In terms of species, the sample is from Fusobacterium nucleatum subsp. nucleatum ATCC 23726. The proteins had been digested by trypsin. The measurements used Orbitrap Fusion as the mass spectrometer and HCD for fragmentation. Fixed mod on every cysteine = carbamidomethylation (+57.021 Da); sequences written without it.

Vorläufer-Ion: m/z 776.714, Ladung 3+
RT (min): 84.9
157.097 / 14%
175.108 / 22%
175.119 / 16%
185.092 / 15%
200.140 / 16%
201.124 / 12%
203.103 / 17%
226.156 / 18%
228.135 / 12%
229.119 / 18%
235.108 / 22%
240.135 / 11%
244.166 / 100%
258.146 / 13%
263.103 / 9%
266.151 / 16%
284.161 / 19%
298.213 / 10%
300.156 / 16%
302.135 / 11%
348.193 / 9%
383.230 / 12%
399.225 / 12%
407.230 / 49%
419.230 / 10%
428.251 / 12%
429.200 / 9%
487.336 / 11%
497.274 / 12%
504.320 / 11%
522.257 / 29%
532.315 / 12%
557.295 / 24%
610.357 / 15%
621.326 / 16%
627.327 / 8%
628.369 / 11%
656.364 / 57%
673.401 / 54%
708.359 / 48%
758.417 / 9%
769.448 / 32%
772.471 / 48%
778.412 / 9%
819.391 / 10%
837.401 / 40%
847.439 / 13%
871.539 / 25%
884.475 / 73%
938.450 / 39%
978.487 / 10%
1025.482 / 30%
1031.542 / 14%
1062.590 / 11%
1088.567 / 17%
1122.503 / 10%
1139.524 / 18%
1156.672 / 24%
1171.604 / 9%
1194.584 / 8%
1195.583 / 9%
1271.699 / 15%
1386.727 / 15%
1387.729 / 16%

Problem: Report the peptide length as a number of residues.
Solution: It contains 21 residues.

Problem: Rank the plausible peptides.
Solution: KEGIEVIDFGTNSTESVDYPK, 99%

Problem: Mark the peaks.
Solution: 244.17: y2 +PK, 407.23: y3 +Y, 522.26: y4 +D, 621.33: y5 +V, 708.36: y6 +S, 837.40: y7 +E, 938.45: y8 +T, 1025.48: y9 +S, 1139.52: y10 +N, 258.15: b2 +KE, 428.25: b4 +GI, 557.30: b5 +E, 656.36: b6 +V, 769.45: b7 +I, 884.48: b8 +D, 1031.54: b9 +F, 1088.57: b10 +G, 226.16: y2-H2O, 819.39: y7-H2O, 1122.50: y10-NH3, 240.14: b2-H2O, 1171.60: b11-H2O, 628.37: a6, 201.12: internal EV-CO, 229.12: internal EV, 235.11: internal DF-CO, 263.10: internal DF, 300.16: internal EGI, 302.14: internal SVD, 399.23: internal GIEV, 429.20: internal EGIE

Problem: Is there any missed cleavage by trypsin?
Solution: 1 (after K1).

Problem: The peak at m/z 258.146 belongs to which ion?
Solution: The signal at m/z 258.146 corresponds to b2, namely the first 2 residues (KE), charge 1+.